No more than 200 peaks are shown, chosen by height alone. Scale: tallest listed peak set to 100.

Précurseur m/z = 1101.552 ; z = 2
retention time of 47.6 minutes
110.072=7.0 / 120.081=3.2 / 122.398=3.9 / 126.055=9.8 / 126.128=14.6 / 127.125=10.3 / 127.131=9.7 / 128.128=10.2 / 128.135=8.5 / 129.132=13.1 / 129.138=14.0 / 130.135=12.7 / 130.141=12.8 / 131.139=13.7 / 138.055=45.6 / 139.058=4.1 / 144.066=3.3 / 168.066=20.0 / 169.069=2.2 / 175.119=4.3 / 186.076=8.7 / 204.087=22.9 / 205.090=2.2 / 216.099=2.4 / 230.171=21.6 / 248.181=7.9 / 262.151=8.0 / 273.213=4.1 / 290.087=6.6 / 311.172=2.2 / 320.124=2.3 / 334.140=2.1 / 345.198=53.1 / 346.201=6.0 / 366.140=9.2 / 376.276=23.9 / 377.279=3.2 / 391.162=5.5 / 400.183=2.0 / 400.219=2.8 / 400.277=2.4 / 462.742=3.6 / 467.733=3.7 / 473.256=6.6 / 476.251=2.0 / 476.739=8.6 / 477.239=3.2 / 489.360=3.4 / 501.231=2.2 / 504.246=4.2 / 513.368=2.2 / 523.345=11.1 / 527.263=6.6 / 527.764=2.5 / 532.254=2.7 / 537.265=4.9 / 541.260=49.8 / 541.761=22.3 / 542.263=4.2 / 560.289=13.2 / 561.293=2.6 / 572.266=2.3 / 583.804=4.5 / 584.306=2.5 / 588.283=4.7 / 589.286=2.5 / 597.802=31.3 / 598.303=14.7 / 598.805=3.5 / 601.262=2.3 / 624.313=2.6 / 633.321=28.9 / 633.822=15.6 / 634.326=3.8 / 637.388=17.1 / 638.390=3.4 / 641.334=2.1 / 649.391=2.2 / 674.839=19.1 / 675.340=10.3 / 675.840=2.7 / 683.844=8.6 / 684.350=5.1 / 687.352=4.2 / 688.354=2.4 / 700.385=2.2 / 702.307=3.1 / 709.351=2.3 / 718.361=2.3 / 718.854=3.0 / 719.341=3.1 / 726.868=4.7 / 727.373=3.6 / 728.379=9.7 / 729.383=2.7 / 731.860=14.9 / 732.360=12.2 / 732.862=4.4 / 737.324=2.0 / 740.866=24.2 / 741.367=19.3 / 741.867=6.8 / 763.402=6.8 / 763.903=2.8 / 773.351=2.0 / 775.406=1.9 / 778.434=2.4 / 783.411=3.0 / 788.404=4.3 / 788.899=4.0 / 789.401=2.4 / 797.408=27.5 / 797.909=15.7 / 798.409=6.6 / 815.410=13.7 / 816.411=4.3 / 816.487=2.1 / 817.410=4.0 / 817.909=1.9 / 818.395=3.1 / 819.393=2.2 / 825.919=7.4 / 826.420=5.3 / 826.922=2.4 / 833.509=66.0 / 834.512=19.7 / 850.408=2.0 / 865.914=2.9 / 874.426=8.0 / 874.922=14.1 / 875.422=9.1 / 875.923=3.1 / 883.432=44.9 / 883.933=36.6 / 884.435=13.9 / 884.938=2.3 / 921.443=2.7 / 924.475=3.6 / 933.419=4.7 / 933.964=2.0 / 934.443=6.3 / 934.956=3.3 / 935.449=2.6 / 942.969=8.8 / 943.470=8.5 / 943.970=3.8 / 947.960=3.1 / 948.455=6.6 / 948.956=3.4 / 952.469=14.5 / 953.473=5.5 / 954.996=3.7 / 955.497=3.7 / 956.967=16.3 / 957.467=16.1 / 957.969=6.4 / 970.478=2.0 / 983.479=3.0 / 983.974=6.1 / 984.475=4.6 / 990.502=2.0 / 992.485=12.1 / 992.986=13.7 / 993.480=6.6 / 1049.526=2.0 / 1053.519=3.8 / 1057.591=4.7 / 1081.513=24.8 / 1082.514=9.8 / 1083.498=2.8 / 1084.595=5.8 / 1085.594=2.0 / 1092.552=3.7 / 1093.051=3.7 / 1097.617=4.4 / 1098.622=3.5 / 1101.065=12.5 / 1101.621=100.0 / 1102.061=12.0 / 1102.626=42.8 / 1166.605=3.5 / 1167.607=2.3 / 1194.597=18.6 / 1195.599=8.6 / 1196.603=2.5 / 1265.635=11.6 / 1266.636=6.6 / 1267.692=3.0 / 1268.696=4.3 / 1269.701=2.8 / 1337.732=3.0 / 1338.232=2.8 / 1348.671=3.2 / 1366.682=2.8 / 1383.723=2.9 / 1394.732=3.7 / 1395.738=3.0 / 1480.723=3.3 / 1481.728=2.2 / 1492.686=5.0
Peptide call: [TMT6plex]-DQSPASHEIATNLGDFAIS
ID confidence: 0.99
PTMs: a TMT 6/10/11-plex tag on the N-terminus; Intensity explained: 54%; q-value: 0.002; Peptide ends: one end was not made by the enzyme; Order not fixed by the main ion series: P4-A5, I18-S19
Fragment matches:
mz,ion
345.20,b(1)
883.43,b(15)^2+
883.93,b(15)^2+ iso1
597.80,b(9)^2+
633.32,b(10)^2+
797.41,b(13)^2+
1081.51,b(8)
740.87,b(12)^2+
230.17,intact tag
741.37,b(12)^2+ iso1
674.84,b(11)-18^2+
1194.60,b(9)
956.97,b(16)^2+
957.47,b(16)^2+ iso1
797.91,b(13)^2+ iso1
633.82,b(10)^2+ iso1
731.86,b(12)-18^2+
598.30,b(9)^2+ iso1
126.13,reporter
952.47,b(7)
874.92,b(15)-17^2+
129.14,reporter
884.44,b(15)^2+ iso2
131.14,reporter
992.99,b(17)^2+ iso1
815.41,b(6)
560.29,b(3)
129.13,reporter
130.14,reporter
130.14,reporter
732.36,b(12)-18^2+ iso1
992.49,b(17)^2+
1265.64,b(10)
127.13,reporter
675.34,b(11)-18^2+ iso1
128.13,reporter
1082.51,b(8) iso1
127.13,reporter
728.38,b(5)
875.42,b(15)-17^2+ iso1
683.84,b(11)^2+
1195.60,b(9) iso1
128.14,reporter
874.43,b(15)-18^2+
825.92,b(14)^2+
110.07,Imm-H
741.87,b(12)^2+ iso2
473.26,b(2)
948.46,b(16)-17^2+
798.41,b(13)^2+ iso2
1266.64,b(10) iso1
993.48,b(17)^2+ iso2
957.97,b(16)^2+ iso2
983.97,b(17)-17^2+
346.20,b(1) iso1
953.47,b(7) iso1
391.16,internal-GDFA
826.42,b(14)^2+ iso1
684.35,b(11)^2+ iso1
984.48,b(17)-17^2+ iso1
732.86,b(12)-18^2+ iso2
788.40,b(13)-18^2+
816.41,b(6) iso1
788.90,b(13)-18^2+ iso1
817.41,b(6) iso2
1053.52,a(8)
634.33,b(10)^2+ iso2
1092.55,precursor-18^2+
1093.05,precursor-18^2+ iso1
924.48,a(7)
1166.61,a(9)
598.81,b(9)^2+ iso2
948.96,b(16)-17^2+ iso1
1480.72,b(12)
120.08,Imm-F
1348.67,b(11)-18
947.96,b(16)-18^2+
875.92,b(15)-17^2+ iso2
983.48,b(17)-18^2+
1366.68,b(11)
400.22,internal-IATN
729.38,b(5) iso1
675.84,b(11)-18^2+ iso2
561.29,b(3) iso1
624.31,b(10)-18^2+
1196.60,b(9) iso2
216.10,internal-QS
789.40,b(13)-18^2+ iso2
826.92,b(14)^2+ iso2
884.94,b(15)^2+ iso3
320.12,internal-GDF
1167.61,a(9) iso1
700.39,a(5)
1481.73,b(12) iso1
334.14,internal-DFA
400.18,internal-NLGD

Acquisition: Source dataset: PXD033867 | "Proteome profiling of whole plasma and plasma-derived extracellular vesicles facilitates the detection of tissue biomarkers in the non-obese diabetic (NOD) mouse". The material is from Mus musculus. The sample was digested using trypsin. Tandem mass spectra were obtained on Q Exactive HF by means of HCD fragmentation.